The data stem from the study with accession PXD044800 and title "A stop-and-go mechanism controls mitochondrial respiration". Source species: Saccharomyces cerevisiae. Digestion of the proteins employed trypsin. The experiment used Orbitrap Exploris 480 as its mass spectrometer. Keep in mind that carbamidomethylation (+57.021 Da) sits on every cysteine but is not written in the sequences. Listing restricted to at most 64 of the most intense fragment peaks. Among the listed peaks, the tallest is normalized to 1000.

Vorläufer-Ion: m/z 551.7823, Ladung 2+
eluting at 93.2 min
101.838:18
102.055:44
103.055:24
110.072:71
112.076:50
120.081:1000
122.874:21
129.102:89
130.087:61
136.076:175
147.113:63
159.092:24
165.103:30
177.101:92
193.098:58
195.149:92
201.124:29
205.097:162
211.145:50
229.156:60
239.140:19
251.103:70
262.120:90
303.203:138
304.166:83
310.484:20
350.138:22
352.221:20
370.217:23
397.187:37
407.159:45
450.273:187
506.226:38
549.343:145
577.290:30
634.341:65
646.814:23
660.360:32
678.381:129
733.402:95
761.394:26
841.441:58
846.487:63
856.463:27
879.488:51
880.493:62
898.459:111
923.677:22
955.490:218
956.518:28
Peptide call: FGGYEVFK(+27.99)K
How sure: 90%
PTMs: formylation on K8
Bond coverage: 8 of 8
Species: Saccharomyces cerevisiae
Neutral mass: 1101.550 Da
Order not shown by the fragments: none
Fragment assignments: {"102.055": "E immonium", "120.081": "F immonium", "129.102": "y1-H2O", "130.087": "y1-NH3", "136.076": "Y immonium", "147.113": "y1", "177.101": "a2", "205.097": "b2", "262.120": "b3", "303.203": "y2", "304.166": "internal FK(+27.99)", "350.138": "internal GYE", "407.159": "internal GGYE", "450.273": "y3", "549.343": "y4", "660.360": "y5-H2O", "678.381": "y5", "841.441": "y6", "898.459": "y7", "955.490": "y8"}